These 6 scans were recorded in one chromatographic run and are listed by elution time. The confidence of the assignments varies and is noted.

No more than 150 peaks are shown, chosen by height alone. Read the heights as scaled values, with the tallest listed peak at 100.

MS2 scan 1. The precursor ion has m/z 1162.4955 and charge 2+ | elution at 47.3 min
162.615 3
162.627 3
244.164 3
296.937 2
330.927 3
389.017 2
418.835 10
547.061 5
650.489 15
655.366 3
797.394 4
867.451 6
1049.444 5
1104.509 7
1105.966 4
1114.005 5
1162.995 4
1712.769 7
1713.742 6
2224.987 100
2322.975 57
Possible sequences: {"WLAAGRPDESAEEGQDGSGS[Phospho]PK": "40%", "WLAAGRPDESAEEGQDGS[Phospho]GSPK": "15%"}
Positional isomers that this scan does not fully resolve.
Measured neutral mass: 2322.976 Da
Annotated peaks (first sequence): 1712.769 [b16], 867.451 [b8], 655.366 [b6], 244.164 [y2]

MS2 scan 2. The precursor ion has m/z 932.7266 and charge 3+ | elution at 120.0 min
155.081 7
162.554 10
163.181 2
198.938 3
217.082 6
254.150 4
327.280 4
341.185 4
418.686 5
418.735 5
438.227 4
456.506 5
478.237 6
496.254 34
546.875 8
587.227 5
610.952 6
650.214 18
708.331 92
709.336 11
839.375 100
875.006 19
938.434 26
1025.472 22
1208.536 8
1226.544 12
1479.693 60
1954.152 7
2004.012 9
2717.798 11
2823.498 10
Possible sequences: {"SETES[Phospho]ALDSSETPGVSNSVMPDFSSR": "25%", "SET[Phospho]ESALDSSETPGVSNSVMPDFSSR": "15%", "SETESALDS[Phospho]SETPGVSNSVMPDFSSR": "15%", "SETESALDSS[Phospho]ETPGVSNSVMPDFSSR": "15%"}
Positional isomers that this scan does not fully resolve.
Measured neutral mass: 2795.158 Da
Annotated peaks (first sequence): 839.375 [y7], 708.331 [y6], 1479.693 [y14], 496.254 [y4], 938.434 [y8], 1025.472 [y9], 1226.544 [y11], 709.336 [y6 13C], 1208.536 [y11-H2O], 155.081 [internal-PG], 217.082 [b2], 478.237 [y4-H2O], 587.227 [b6-H3PO4], 254.150 [internal-PGV], 341.185 [internal-PGVS]

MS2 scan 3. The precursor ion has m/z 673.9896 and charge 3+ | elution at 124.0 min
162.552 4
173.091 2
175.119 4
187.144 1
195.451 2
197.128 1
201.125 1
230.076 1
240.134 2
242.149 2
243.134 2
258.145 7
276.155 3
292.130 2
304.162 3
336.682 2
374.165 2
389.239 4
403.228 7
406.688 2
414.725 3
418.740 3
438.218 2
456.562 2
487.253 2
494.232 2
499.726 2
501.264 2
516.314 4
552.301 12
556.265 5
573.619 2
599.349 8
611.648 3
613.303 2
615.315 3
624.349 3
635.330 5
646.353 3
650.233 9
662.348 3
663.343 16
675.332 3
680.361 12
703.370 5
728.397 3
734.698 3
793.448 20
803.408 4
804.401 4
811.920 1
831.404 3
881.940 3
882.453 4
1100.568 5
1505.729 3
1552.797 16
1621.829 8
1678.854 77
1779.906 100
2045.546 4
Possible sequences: {"AATGS[Phospho]FNRDNLLQYLEK": "75%", "AAT[Phospho]GSFNRDNLLQYLEK": "20%"}
Positional isomers that this scan does not fully resolve.
Source protein: Tropomodulin-3-like (LOC113118570, A0A6P6RDW3)
Measured neutral mass: 2018.947 Da
Annotated peaks (first sequence): 1779.906 [y15-H3PO4], 1678.854 [y14-H3PO4], 793.448 [y6], 1552.797 [y12], 680.361 [y5], 552.301 [y4], 1621.829 [y13-H3PO4], 258.145 [y2-H2O], 703.370 [y11 2+], 389.239 [y3], 276.155 [y2], 646.353 [y10 2+], 662.348 [y5-H2O], 242.149 [internal-LQ], 292.130 [internal-QY], 243.134 [internal-LE], 173.091 [internal-AT], 230.076 [internal-DN]

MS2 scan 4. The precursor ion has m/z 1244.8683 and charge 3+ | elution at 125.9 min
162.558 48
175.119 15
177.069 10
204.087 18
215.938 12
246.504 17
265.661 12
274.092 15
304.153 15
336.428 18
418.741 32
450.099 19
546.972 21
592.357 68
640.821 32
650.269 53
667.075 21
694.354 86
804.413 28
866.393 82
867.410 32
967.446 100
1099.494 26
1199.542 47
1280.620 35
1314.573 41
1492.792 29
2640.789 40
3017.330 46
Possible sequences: {"HKLNVPETMTEVLDVS[Phospho]DEEGDDTMTGDGGEYLR": "90%"}
Molecular formula: C151H239N40O64PS2
Calculated monoisotopic mass: 3731.5856 Da
Precursor mass error: -0.7 ppm
Source protein: Ankyrin-2b isoform X13 (ank2b, A0A6P6PS33)
Measured neutral mass: 3731.583 Da
Annotated peaks: 967.446 [y9], 694.354 [y6], 866.393 [y8], 592.357 [b5], 1199.542 [y11], 1314.573 [y12], 1280.620 [b11], 640.821 [b11 2+], 1492.792 [b13], 804.413 [b14 2+], 175.119 [y1]

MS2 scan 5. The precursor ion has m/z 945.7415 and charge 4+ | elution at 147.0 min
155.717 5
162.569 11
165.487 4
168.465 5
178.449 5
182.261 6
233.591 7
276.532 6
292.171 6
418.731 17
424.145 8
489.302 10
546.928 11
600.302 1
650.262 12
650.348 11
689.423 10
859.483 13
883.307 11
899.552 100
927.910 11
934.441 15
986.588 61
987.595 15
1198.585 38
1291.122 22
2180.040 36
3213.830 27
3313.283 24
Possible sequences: {"KKEPVGDDDTLPEEAQNLEALTGETLSPLTVTQIK": "60%"}
Measured neutral mass: 3778.937 Da
Annotated peaks: 899.552 [y8], 986.588 [y9], 1198.585 [b11], 2180.040 [b20], 987.595 [y9 13C], 489.302 [y4], 689.423 [y6]

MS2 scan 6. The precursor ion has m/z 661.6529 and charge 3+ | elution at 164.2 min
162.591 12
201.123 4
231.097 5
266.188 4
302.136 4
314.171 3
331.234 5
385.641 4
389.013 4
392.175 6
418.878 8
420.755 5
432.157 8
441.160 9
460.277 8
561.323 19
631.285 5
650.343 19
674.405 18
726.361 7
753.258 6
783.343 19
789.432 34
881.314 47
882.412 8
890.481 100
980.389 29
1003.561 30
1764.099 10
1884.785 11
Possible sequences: {"TAHS[Phospho]FEQVLTDITEAIK": "85%", "T[Phospho]AHSFEQVLTDITEAIK": "15%"}
Positional isomers that this scan does not fully resolve.
Molecular formula: C84H136N21O32P
Calculated monoisotopic mass: 1981.9398 Da
Precursor mass error: -1.5 ppm
Source protein: Neuronal migration protein doublecortin (LOC113084161, A0A6P6NNW3)
Measured neutral mass: 1981.937 Da
Annotated peaks (first sequence): 890.481 [y8], 881.314 [b7], 789.432 [y7], 1003.561 [y9], 980.389 [b8], 783.343 [b7-H3PO4], 561.323 [y5], 674.405 [y6], 441.160 [b7 2+], 432.157 [b7-H2O 2+], 882.412 [b8-H3PO4], 460.277 [y4], 392.175 [b7-H3PO4 2+], 753.258 [b6], 231.097 [internal-TE], 331.234 [y3], 302.136 [internal-TEA], 314.171 [internal-EAI]

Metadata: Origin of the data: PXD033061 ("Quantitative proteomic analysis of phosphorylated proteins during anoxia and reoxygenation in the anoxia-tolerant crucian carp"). The sample material stems from Carassius carassius. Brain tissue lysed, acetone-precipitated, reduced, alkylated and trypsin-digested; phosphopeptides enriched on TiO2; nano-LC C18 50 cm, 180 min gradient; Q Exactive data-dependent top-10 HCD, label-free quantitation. Conditions of this sample: material: brain; extract: phosphopeptides (TiO2 enrichment). Digestion protease: trypsin. The data come from Q Exactive.